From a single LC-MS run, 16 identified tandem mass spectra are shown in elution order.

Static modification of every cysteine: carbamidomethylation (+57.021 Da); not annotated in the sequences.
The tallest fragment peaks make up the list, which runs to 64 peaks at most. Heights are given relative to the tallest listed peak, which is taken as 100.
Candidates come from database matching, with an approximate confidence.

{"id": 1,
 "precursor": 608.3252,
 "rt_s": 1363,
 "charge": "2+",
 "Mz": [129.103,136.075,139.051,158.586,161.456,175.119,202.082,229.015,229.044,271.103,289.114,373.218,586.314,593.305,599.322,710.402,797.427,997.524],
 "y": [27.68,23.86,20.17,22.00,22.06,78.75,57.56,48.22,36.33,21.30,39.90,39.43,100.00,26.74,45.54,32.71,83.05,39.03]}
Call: SNSLSTPRPTR
Conf.: 0.90
Protein: Centrosomal protein of 170 kDa protein B (CEP170B, Q9Y4F5)
Species: Homo sapiens
Peak annotations:
- y1, 175.12
- b2, 202.08
- b3-H2O, 271.10
- b3, 289.11
- y3, 373.22
- p-H2O^2+, 599.32
- y6-NH3, 710.40
- y7-NH3, 797.43
- y9-NH3, 997.52

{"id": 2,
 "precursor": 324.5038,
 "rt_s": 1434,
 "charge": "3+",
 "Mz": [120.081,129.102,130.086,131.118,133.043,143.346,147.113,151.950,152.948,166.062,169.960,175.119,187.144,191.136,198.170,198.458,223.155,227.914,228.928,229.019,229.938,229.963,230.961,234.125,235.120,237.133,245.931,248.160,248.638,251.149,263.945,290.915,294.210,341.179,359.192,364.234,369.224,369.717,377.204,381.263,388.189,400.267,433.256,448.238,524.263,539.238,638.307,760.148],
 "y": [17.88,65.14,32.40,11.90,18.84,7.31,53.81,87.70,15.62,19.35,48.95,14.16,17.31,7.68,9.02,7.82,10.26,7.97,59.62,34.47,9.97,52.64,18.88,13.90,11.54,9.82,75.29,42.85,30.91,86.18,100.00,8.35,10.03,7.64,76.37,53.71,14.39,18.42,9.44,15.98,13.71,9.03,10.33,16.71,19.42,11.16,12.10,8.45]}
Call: LHLCAETK
Conf.: 0.99
Protein: Pleckstrin homology domain-containing family B member 1 (PLEKHB1, Q9UF11)
Species: Homo sapiens
Peak annotations:
- y1-H2O, 129.10
- y1-NH3, 130.09
- C(cam) immonium, 133.04
- y1, 147.11
- a2, 223.16
- y2, 248.16
- b2, 251.15
- y3-H2O, 359.19
- b3, 364.23
- y3, 377.20
- y4, 448.24
- b4, 524.26

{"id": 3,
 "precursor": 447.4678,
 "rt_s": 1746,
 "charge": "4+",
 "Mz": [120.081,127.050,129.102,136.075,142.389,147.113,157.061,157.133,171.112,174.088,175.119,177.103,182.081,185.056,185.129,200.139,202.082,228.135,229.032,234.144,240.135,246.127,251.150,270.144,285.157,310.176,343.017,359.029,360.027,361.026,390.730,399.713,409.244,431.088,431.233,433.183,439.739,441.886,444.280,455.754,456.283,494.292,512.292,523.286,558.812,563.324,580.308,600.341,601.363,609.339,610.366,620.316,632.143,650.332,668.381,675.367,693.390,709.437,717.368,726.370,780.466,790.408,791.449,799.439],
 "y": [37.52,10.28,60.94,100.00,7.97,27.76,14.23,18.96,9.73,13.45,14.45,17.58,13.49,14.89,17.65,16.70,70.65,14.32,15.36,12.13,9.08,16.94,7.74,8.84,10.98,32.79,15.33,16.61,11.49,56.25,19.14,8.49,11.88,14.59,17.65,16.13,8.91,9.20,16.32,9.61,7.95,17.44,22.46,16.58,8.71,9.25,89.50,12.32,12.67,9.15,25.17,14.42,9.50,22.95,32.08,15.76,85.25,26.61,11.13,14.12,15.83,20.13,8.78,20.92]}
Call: YGDSM[+15.9949]TEADKTKPLSK
Conf.: 0.90
Protein: Protein piccolo (PCLO, Q9Y6V0)
Species: Homo sapiens
Peak annotations:
- y1-H2O, 129.10
- Y immonium, 136.08
- y1, 147.11
- y2, 234.14
- y4, 444.28
- y9^2+, 494.29
- y10^2+, 558.81
- y11-H2O^2+, 600.34
- y11^2+, 609.34
- y13-H2O^2+, 717.37
- y13^2+, 726.37

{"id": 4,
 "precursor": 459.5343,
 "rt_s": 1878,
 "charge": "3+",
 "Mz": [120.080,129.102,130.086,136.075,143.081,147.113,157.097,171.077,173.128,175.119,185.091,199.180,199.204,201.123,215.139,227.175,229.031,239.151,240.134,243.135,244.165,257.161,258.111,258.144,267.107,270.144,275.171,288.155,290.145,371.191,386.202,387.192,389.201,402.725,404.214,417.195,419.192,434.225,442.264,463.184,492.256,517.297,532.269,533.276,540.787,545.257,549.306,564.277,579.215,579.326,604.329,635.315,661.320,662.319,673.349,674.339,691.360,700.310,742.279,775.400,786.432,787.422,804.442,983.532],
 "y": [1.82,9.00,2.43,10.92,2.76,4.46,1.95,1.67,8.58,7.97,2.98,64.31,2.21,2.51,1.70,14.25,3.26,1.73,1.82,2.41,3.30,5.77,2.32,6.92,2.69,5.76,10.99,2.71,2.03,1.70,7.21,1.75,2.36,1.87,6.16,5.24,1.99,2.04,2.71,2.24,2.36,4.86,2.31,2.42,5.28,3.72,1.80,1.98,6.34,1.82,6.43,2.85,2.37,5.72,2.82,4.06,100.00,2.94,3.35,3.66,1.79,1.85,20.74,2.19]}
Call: EHPSLAYCEDR
Conf.: 0.90
Peak annotations:
- Y immonium, 136.08
- y1, 175.12
- b2, 267.11
- y2, 290.15
- y3, 419.19
- b5, 564.28
- y4, 579.22
- b6, 635.32
- y5, 742.28
Apparently also in the isolation window: IISSIEQK (2+), giving y1 147.11, b2 227.18, y2 275.17, y3 404.21, y4 517.30, y5 604.33, y6 691.36, y7 804.44

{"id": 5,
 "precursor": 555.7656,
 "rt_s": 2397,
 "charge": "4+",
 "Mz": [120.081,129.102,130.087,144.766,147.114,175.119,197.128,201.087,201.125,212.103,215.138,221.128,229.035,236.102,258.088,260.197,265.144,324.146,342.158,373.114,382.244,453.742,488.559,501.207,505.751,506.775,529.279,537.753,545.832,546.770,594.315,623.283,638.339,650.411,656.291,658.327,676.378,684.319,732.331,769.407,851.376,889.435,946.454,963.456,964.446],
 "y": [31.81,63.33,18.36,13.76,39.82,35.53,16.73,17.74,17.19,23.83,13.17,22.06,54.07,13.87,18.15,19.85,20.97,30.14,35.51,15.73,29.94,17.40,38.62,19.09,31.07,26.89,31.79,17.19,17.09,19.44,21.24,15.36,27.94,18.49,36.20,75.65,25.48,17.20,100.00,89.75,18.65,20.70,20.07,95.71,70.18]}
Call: KGPVM[+15.9949]EVPCDKPFSEEQAR
Conf.: 0.90
Protein: Calcium/calmodulin-dependent protein kinase kinase 1 (CAMKK1, Q8N5S9)
Species: Homo sapiens
Peak annotations:
- F immonium, 120.08
- y1, 175.12
- b5^2+, 265.14
- b4, 382.24
- y12^3+, 488.56
- b5, 529.28
- b6, 658.33
- y12^2+, 732.33
- y8, 963.46

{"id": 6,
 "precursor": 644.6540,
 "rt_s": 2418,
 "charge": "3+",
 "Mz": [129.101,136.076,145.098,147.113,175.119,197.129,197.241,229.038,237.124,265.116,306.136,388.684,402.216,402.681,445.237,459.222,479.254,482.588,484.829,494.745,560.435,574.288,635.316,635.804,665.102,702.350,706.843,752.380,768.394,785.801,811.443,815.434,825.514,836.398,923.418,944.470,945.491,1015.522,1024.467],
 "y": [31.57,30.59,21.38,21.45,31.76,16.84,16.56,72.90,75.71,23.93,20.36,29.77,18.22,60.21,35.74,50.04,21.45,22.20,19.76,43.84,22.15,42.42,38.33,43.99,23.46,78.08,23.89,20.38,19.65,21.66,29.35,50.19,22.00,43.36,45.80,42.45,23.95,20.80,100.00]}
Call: VNHVHGCLAELQEQAAR
Conf.: 0.90
Protein: Spectrin beta chain, non-erythrocytic 4 (SPTBN4, Q9H254)
Species: Homo sapiens
Peak annotations:
- y1, 175.12
- b7^2+, 402.68
- b8^2+, 459.22
- b9^2+, 494.75
- y5, 574.29
- y11-H2O^2+, 635.80
- y6, 702.35
- y7, 815.43
- y8, 944.47
- y9, 1015.52

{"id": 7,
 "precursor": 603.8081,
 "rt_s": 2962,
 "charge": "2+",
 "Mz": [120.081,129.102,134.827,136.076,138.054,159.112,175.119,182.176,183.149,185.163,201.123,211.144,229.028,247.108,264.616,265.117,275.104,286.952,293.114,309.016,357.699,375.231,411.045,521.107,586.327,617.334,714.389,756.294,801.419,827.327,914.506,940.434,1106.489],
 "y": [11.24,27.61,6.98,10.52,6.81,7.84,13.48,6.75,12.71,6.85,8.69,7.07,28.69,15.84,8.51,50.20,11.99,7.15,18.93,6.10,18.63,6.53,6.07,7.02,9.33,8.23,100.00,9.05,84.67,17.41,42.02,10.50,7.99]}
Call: EYLSPNQLSR
Conf.: 0.99
Protein: Ribosomal protein S6 kinase alpha-2 (RPS6KA2, Q15349)
Species: Homo sapiens
Peak annotations:
- Y immonium, 136.08
- y1, 175.12
- internal LS, 201.12
- a2, 265.12
- b2-H2O, 275.10
- b2, 293.11
- y6^2+, 357.70
- y3, 375.23
- y5, 617.33
- y6, 714.39
- y7, 801.42
- y8, 914.51

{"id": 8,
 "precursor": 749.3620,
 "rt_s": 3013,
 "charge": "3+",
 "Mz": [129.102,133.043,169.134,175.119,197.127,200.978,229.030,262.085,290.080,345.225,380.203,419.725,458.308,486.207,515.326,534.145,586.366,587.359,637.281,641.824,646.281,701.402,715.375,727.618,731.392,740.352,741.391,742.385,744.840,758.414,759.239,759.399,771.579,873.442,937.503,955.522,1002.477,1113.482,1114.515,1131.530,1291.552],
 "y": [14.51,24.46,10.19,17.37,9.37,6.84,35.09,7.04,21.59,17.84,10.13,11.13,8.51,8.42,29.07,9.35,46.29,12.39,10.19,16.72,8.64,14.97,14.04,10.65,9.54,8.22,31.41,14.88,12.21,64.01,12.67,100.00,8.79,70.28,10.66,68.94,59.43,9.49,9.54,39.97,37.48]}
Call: KGVSQTGTPVCEEDGDAGLGIR
Conf.: 0.99
Protein: TP53-binding protein 1 (TP53BP1, Q12888)
Species: Homo sapiens
Peak annotations:
- C(cam) immonium, 133.04
- internal PV-CO, 169.13
- y1, 175.12
- internal PV, 197.13
- internal CE-CO, 262.09
- internal CE, 290.08
- y3, 345.23
- b8^2+, 380.20
- b9-H2O^2+, 419.73
- y4, 458.31
- y5, 515.33
- y6, 586.37
- y12-H2O^2+, 637.28
- y12^2+, 646.28
- b8-H2O, 741.39
- b14^2+, 744.84
- y8, 758.41
- b8, 759.40
- y9, 873.44
- b10-H2O, 937.50
- b10, 955.52
- y10, 1002.48
- y11, 1131.53
- y12, 1291.55

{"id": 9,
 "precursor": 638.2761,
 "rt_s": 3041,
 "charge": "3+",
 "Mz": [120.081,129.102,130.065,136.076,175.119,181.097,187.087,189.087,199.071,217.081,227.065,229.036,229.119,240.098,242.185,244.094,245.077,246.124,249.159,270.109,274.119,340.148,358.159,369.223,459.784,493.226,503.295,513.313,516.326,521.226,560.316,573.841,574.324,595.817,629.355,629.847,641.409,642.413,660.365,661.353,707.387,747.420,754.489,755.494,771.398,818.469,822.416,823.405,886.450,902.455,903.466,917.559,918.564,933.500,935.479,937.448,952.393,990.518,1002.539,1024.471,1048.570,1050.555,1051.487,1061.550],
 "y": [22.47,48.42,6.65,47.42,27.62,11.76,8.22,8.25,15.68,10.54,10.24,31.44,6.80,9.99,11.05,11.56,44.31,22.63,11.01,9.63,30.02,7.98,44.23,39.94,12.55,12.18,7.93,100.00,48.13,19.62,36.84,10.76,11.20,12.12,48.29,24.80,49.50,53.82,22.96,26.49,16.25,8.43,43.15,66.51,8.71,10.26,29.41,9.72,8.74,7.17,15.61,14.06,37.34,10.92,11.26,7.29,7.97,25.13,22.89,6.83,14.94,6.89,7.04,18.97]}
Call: EQQDTAESSDDFGSQLR
Conf.: 0.90
Protein: Protein bassoon (BSN, Q9UPA5)
Species: Homo sapiens
Peak annotations:
- F immonium, 120.08
- y1, 175.12
- b2-H2O, 240.10
- y4, 503.30
- y5, 560.32
- y6, 707.39
- y7, 822.42
- y8, 937.45
- y9, 1024.47
Apparently also in the isolation window: EDLYLKPIQR (2+), giving b2 245.08, b3 358.16, y4 513.31, b4 521.23, y5 641.41, y7 917.56

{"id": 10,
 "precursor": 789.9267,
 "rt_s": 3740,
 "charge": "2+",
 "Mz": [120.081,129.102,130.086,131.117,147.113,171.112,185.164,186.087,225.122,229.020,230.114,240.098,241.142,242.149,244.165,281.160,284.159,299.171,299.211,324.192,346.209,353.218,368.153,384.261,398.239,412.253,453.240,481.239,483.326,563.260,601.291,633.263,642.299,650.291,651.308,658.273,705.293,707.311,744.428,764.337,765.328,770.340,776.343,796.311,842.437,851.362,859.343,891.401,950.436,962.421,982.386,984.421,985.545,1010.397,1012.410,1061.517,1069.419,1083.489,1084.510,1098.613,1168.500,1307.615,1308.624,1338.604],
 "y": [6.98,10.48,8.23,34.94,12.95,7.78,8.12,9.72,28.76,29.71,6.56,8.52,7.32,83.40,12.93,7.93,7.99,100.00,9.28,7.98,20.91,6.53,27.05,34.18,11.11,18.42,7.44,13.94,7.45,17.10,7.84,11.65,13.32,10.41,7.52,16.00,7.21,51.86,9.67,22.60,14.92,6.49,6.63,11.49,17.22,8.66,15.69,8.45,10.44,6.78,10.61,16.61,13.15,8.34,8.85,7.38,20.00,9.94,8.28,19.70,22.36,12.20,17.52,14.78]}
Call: [-17.0265]-QQQILEEQGLGKPK
Conf.: 0.90
Protein: Calmodulin-regulated spectrin-associated protein 1 (CAMSAP1, Q5T5Y3)
Species: Homo sapiens
Peak annotations:
- y1-H2O, 129.10
- y1-NH3, 130.09
- y1, 147.11
- b2, 240.10
- y2, 244.17
- b3, 368.15
- y4-NH3, 412.25
- b4, 481.24
- y10, 1098.61

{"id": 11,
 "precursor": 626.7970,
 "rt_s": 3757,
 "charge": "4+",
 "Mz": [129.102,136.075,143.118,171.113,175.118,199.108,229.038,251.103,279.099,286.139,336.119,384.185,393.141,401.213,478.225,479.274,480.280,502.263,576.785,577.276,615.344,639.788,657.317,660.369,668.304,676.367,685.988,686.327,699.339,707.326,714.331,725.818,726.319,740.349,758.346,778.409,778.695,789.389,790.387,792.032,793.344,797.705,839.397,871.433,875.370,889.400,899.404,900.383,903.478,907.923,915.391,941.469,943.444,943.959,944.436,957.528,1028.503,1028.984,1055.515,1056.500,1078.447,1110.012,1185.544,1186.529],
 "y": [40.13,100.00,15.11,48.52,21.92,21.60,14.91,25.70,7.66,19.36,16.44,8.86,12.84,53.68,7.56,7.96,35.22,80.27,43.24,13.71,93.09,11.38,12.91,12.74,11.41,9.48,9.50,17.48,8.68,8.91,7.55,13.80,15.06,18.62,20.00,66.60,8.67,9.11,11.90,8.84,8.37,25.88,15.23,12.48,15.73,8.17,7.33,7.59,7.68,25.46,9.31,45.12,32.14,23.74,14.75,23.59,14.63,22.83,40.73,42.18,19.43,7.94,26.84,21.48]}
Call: IGDYGLAHSNYKEDYYLTPER
Conf.: 0.99
Protein: Serine/threonine-protein kinase LMTK3 (LMTK3, Q96Q04)
Species: Homo sapiens
Peak annotations:
- Y immonium, 136.08
- a2, 143.12
- b2, 171.11
- y1, 175.12
- internal TP, 199.11
- internal DY-CO, 251.10
- internal DY, 279.10
- b3, 286.14
- internal GDY, 336.12
- y3-NH3, 384.19
- internal GDYG, 393.14
- y3, 401.21
- y4, 502.26
- y5, 615.34
- y10^2+, 657.32
- b17^3+, 668.30
- y17^3+, 685.99
- y17^3+ isotope, 686.33
- y18^3+, 740.35
- y6, 778.41
- y19^3+, 778.70
- y20^3+, 797.71
- y13^2+, 839.40
- y14-NH3^2+, 899.40
- y14^2+, 907.92
- y7, 941.47
- y15^2+, 943.44
- y17^2+, 1028.50
- y8, 1056.50
- y18^2+, 1110.01
- y9, 1185.54

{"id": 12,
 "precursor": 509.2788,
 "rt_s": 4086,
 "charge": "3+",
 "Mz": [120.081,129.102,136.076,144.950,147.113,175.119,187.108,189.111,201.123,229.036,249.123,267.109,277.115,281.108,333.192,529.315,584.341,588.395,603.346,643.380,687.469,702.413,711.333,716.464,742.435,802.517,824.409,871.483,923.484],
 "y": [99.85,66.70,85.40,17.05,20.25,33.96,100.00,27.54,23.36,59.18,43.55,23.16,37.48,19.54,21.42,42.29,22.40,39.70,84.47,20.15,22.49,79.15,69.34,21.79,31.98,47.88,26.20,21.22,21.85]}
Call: HEITTEIVSLEVR
Conf.: 0.90
Protein: Syntaxin-binding protein 5-like (STXBP5L, Q9Y2K9)
Species: Homo sapiens
Peak annotations:
- y1, 175.12
- b2, 267.11
- y5, 603.35
- y6, 702.41
- b6, 711.33
- b7, 824.41
- b8, 923.48

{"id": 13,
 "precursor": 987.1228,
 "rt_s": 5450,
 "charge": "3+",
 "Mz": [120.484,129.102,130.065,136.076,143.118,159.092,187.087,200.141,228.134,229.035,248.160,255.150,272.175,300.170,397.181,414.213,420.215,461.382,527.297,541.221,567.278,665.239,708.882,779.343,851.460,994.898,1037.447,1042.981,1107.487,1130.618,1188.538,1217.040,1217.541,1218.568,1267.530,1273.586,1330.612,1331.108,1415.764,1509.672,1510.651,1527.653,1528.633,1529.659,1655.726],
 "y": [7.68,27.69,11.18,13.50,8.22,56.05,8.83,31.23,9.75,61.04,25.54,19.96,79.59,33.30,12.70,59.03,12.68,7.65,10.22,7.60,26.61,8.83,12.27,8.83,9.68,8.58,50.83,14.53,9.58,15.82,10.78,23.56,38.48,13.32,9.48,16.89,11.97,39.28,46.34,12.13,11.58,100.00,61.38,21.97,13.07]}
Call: WINIGYEGEELKPYTEPEEDFGDTK
Conf.: 0.90
Protein: MAP/microtubule affinity-regulating kinase 4 (MARK4, Q96L34)
Species: Homo sapiens
Peak annotations:
- y1-H2O, 129.10
- Y immonium, 136.08
- W immonium, 159.09
- internal IN-CO, 200.14
- internal IN, 228.13
- y2, 248.16
- a2, 272.18
- b2, 300.17
- b3-NH3, 397.18
- b3, 414.21
- y4, 420.22
- b4, 527.30
- y5, 567.28
- y9, 1037.45
- y20^2+, 1188.54
- y21^2+, 1217.04
- y21^2+ isotope, 1217.54
- y11, 1267.53
- y22^2+, 1273.59
- y23^2+, 1330.61
- y13-NH3, 1510.65
- y13, 1527.65
- y14, 1655.73

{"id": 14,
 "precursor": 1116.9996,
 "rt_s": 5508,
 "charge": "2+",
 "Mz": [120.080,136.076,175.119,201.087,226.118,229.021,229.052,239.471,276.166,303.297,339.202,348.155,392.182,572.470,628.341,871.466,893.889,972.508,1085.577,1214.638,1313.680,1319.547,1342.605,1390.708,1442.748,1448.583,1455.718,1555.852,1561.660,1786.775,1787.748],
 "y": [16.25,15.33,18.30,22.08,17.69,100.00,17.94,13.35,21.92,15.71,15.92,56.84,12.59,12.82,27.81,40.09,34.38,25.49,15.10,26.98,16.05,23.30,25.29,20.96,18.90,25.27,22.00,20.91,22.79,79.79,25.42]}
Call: AEFVPQLEAEDDTSYFDTR
Conf.: 0.90
Protein: Microtubule-associated serine/threonine-protein kinase 3 (MAST3, O60307)
Species: Homo sapiens
Peak annotations:
- F immonium, 120.08
- Y immonium, 136.08
- y1, 175.12
- b2, 201.09
- internal PQ, 226.12
- y2, 276.17
- internal PQL, 339.20
- b3, 348.16
- y15^2+, 893.89
- y11, 1319.55
- y12, 1448.58
- y13, 1561.66
- y15, 1786.78
Apparently also in the isolation window: QYLSGELEVELTPQGTLAER (2+), giving y8 871.47, y9 972.51, y11 1214.64, y13 1442.75

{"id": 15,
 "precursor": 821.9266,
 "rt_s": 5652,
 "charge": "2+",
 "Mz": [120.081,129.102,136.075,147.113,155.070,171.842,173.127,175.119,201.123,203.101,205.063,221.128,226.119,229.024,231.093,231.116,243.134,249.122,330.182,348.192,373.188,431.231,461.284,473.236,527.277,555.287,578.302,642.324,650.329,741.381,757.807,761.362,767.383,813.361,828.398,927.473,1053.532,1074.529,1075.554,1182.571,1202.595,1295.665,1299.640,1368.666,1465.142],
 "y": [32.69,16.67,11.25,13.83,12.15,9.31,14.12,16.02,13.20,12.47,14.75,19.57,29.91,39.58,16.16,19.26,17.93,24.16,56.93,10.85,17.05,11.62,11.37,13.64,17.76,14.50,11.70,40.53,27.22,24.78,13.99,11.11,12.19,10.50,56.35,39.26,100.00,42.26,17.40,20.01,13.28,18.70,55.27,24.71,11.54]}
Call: FTVLEPNTVSFNFK
Conf.: 0.99
Protein: Phosphatidylinositol-3,5-bisphosphate 3-phosphatase MTMR6 (MTMR6, Q9Y217)
Species: Homo sapiens
Peak annotations:
- F immonium, 120.08
- y1-H2O, 129.10
- y1, 147.11
- internal TV-CO, 173.13
- internal TV, 201.12
- a2, 221.13
- b2-H2O, 231.12
- internal LE, 243.13
- b2, 249.12
- b3-H2O, 330.18
- b3, 348.19
- b4, 461.28
- y9^2+, 527.28
- y4, 555.29
- y5, 642.32
- y6, 741.38
- y9, 1053.53
- y10, 1182.57
- y11, 1295.67
Apparently also in the isolation window: TELPQFVSYFQQR (2+), giving y1 175.12, y4 578.30, y6 828.40, y7 927.47, y8 1074.53, y9 1202.60, y10 1299.64

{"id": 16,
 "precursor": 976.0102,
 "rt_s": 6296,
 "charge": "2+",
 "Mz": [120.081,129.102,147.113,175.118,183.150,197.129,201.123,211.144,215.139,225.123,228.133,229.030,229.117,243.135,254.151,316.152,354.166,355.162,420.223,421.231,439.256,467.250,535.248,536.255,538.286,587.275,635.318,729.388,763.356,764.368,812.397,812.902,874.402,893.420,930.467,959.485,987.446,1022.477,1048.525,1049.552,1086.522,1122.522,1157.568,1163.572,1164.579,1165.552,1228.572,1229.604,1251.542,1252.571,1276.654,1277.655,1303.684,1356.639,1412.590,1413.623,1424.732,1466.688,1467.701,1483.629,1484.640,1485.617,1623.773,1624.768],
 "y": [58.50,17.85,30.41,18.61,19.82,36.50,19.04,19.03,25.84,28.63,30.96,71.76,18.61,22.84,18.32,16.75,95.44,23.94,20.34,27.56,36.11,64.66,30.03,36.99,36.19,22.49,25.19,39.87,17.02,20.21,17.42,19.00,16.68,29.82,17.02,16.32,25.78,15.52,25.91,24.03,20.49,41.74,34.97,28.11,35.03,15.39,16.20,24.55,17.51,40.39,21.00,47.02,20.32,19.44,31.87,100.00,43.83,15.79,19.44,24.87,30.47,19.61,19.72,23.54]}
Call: LTLPLGGAAAVDEYLEYR
Conf.: 0.90
Protein: Protein FAM221A (FAM221A, A4D161)
Species: Homo sapiens
Peak annotations:
- y1, 175.12
- b2-H2O, 197.13
- b2, 215.14
- y15^2+, 812.40
- y15^2+ isotope, 812.90
- y7, 987.45
- y8, 1086.52
- y9, 1157.57
- y10, 1228.57
- y12, 1356.64
- y15, 1623.77
- y15 isotope, 1624.77

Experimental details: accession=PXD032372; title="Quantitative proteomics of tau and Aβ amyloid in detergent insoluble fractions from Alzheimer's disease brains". The sample was obtained from Homo sapiens. The sample: material: frontal cortex; clinical group: Alzheimer's disease. The digesting enzyme was trypsin. The instrument in this experiment was Orbitrap Eclipse; ions were fragmented by HCD.